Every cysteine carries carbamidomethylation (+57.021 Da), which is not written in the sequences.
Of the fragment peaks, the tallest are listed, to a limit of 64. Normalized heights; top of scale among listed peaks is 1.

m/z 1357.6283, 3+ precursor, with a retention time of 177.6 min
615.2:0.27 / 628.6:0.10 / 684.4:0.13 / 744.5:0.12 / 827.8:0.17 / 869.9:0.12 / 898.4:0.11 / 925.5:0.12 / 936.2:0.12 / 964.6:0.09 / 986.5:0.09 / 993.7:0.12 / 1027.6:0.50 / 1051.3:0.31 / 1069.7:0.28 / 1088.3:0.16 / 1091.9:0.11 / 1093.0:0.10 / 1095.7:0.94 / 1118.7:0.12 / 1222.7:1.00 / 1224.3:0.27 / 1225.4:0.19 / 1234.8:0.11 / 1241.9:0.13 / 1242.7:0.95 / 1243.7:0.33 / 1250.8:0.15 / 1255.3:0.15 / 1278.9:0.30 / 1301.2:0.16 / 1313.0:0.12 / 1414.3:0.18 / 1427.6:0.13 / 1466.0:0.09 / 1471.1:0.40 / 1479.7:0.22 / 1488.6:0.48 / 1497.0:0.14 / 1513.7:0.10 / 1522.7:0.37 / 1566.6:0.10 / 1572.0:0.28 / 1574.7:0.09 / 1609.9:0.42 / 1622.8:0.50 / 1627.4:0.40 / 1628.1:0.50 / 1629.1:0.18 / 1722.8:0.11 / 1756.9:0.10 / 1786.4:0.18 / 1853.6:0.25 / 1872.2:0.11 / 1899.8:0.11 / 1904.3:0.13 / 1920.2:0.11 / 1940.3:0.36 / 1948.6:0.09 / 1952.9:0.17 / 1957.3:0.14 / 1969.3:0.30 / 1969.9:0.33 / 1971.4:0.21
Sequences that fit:
* SLGQNPTEAELQDMINEVDADGN[+0.9840]GTIDFPEFLTMMAR (75%)
* SLGQNPTEAELQDMIN[+0.9840]EVDADGNGTIDFPEFLTMMAR (10%)
Neutral mass: 4069.863 Da
Peak identities (top candidate): 1027.6 is b10, 1051.3 is y19^2+, 1069.7 is b20-18^2+, 1095.7 is y9, 1241.9 is b24-18^2+, 1242.7 is y10, 1243.7 is y10 M+1, 1250.8 is b24^2+ or b12-18, 1301.2 is b25^2+, 1471.1 is y12, 1488.6 is b28^2+, 1497.0 is b14-18, 1522.7 is y27^2+, 1572.0 is y13, 1609.9 is b15-18, 1622.8 is y29^2+, 1628.1 is b15, 1786.4 is y32^2+, 1940.3 is b36-18^2+, 1969.9 is b18

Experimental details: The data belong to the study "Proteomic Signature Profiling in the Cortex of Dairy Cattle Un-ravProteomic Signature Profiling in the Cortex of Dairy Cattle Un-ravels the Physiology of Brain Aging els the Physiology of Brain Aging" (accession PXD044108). The analysed material came from Bos taurus. The sample: material: brain cortex; health: healthy; treatment: adult (7-12 years). Enzymatic digestion was performed using trypsin. Instrument used: LTQ Orbitrap. Fragmentation used: CID. Fragment masses are of low resolution, good to about 0.5 m/z.